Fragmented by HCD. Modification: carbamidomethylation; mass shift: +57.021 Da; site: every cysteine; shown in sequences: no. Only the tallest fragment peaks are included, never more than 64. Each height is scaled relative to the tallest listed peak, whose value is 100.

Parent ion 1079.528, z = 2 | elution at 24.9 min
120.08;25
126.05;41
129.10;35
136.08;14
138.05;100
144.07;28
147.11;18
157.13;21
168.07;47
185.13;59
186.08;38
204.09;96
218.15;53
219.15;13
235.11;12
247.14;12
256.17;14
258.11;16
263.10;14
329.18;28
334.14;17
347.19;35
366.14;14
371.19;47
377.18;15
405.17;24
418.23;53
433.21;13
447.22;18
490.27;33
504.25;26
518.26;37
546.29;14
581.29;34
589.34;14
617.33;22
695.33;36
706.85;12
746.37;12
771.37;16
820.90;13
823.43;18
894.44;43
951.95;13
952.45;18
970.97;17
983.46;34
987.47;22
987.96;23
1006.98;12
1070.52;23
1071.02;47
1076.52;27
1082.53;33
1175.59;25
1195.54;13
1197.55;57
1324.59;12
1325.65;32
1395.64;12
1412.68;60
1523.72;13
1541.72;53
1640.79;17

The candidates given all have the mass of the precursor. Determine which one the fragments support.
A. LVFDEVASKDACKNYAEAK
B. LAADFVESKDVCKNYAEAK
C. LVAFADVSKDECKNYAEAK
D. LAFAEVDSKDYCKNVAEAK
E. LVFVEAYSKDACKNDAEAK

Candidate B: LAADFVESKDVCKNYAEAK.

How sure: 99%
Marked peaks: imm. F = 120.08; y1-H2O = 129.10; imm. Y = 136.08; y1 = 147.11; a2 = 157.13; b2 = 185.13; y2 = 218.15; int. FV-CO = 219.15; int. YA = 235.11; int. FV = 247.14; b3 = 256.17; int. AAD = 258.11; int. DF = 263.10; y3-H2O = 329.18; int. ADF = 334.14; y3 = 347.19; b4 = 371.19; y4 = 418.23; int. ADFV = 433.21; a5 = 490.27; b5 = 518.26; y5 = 581.29; a6 = 589.34; b6 = 617.33; y6 = 695.33; y12 2+ = 706.85; b7 = 746.37; y13 2+ = 771.37; y14 2+ = 820.90; y7 = 823.43; y15 2+ = 894.44; y16 2+ = 951.95; y16 2+ M+1 = 952.45; y8 = 983.46; y17 2+ = 987.47; p-H2O 2+ = 1070.52; p-NH3 2+ = 1071.02; b10 = 1076.52; y9 = 1082.53; b11 = 1175.59; y10 = 1197.55; y11 = 1325.65; y12 = 1412.68; y13-H2O = 1523.72; y13 = 1541.72; y14 = 1640.79